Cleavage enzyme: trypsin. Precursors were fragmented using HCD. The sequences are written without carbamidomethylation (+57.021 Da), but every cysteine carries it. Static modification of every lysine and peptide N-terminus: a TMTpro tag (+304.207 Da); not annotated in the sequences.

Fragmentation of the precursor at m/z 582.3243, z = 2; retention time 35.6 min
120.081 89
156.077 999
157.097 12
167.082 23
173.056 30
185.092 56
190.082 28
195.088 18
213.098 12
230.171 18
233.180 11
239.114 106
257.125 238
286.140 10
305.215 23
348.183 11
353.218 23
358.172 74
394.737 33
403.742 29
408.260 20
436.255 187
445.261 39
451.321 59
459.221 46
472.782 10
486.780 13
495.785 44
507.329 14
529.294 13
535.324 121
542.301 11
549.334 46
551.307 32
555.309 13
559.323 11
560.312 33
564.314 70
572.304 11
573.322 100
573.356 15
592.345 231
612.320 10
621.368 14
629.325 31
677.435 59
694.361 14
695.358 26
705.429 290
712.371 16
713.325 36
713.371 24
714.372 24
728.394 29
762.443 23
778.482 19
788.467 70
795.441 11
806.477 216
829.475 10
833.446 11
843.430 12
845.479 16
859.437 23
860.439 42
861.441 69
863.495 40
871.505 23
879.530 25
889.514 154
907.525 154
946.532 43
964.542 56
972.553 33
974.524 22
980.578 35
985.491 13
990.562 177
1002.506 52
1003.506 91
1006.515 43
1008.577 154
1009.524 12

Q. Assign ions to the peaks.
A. 156.08 is y1, 157.10 is int(VG), 239.11 is y2-H2O, 257.13 is y2, 305.22 is whole tag, 358.17 is y3, 408.26 is a1, 436.26 is b1, 459.22 is y4, 507.33 is a2, 535.32 is b2, 572.30 is y5, 573.32 is prec-H2O^2, 592.35 is b3, 629.33 is y6, 677.44 is a4, 705.43 is b4, 728.39 is y7, 778.48 is a5, 788.47 is b5-H2O, 806.48 is b5, 879.53 is a6, 889.51 is b6-H2O, 907.53 is b6, 980.58 is a7, 990.56 is b7-H2O, 1008.58 is b7

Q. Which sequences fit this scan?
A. MVGLTTTH
Match confidence: 99%

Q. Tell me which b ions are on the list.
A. b1, b2, b3, b4, b5, b6 and b7.

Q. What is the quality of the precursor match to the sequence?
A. The m/z calculates to 582.3243, so the error is 0.0 ppm.

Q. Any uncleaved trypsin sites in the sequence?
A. It has none.

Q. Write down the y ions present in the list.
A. y1, y2, y3, y4, y5, y6 and y7.